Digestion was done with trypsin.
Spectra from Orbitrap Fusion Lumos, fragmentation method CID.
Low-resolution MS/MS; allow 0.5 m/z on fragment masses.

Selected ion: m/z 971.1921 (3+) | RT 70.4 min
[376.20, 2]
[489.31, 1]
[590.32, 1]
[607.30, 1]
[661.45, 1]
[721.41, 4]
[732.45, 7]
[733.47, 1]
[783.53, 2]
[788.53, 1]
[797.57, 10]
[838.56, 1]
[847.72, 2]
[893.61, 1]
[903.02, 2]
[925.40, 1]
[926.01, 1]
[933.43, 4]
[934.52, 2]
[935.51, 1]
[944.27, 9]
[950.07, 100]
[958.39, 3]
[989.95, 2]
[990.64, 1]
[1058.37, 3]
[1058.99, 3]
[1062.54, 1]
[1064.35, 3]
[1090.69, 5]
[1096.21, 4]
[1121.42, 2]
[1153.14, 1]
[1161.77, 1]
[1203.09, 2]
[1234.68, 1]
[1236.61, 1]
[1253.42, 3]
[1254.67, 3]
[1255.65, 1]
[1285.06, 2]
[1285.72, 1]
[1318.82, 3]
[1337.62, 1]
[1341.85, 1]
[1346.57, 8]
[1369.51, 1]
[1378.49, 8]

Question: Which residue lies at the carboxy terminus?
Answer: Lysine, symbol K.

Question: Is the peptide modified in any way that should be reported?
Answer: Yes, it is modified: a TMT 6/10/11-plex tag on the N-terminus, a TMT 6/10/11-plex tag on K10, oxidation on M13 and a TMT 6/10/11-plex tag on K20.

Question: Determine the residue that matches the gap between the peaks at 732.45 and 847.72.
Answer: The difference is 115.27, which corresponds to aspartate (D), residue mass 115.03.

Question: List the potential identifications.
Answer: [TMT6plex]-LTYNPDESSK[TMT6plex]PNM[Oxidation]IDAATLK[TMT6plex]
Chance of being right: 0.98
Could also be: none

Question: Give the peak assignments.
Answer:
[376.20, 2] ?
[489.31, 1] ?
[590.32, 1] ?
[607.30, 1] ?
[661.45, 1] ?
[721.41, 4] b4+
[732.45, 7] y5+
[733.47, 1] y5+ iso1
[783.53, 2] ?
[788.53, 1] ?
[797.57, 10] b10++
[838.56, 1] ?
[847.72, 2] y6+
[893.61, 1] ?
[903.02, 2] ?
[925.40, 1] ?
[926.01, 1] ?
[933.43, 4] b6+
[934.52, 2] b6+ iso1
[935.51, 1] ?
[944.27, 9] ?
[950.07, 100] ?
[958.39, 3] ?
[989.95, 2] ?
[990.64, 1] ?
[1058.37, 3] ?
[1058.99, 3] ?
[1062.54, 1] ?
[1064.35, 3] ?
[1090.69, 5] ?
[1096.21, 4] y16++
[1121.42, 2] ?
[1153.14, 1] ?
[1161.77, 1] ?
[1203.09, 2] ?
[1234.68, 1] ?
[1236.61, 1] ?
[1253.42, 3] ?
[1254.67, 3] ?
[1255.65, 1] ?
[1285.06, 2] ?
[1285.72, 1] ?
[1318.82, 3] y10+
[1337.62, 1] ?
[1341.85, 1] ?
[1346.57, 8] ?
[1369.51, 1] ?
[1378.49, 8] ?

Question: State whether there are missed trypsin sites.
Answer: Count: 0.

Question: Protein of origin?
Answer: Fibrinogen gamma chain (FGG, P02679), residues 92 to 111.

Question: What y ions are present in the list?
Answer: y5, y6, y10 and y16.

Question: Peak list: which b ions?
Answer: b4, b6 and b10.